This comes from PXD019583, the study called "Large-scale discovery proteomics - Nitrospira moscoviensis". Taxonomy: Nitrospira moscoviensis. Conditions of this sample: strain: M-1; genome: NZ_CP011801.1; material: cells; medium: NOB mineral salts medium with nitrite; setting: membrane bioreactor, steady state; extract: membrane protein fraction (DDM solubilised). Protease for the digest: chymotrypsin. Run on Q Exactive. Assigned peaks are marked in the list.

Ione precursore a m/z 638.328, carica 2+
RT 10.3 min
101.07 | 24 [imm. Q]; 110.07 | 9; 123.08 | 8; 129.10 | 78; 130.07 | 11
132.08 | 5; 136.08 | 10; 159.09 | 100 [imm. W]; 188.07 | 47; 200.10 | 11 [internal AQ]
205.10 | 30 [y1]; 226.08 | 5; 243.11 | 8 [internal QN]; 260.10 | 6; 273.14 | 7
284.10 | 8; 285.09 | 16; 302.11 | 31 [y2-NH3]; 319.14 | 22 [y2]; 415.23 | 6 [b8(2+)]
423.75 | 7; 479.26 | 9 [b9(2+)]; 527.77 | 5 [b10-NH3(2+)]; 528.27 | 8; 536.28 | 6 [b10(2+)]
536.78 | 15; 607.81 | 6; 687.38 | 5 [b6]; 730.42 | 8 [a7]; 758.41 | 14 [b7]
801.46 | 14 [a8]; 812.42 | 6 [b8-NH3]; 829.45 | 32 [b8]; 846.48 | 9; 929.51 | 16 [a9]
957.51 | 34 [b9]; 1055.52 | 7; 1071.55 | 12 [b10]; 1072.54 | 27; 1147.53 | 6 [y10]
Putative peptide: KTARETAAQNW - very high, 99%
Mods: none; Matched intensity: 58%; Bonds covered: 6 of 10; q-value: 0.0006; Observed mass: 1274.641 Da; Order not shown by the fragments: T2-T6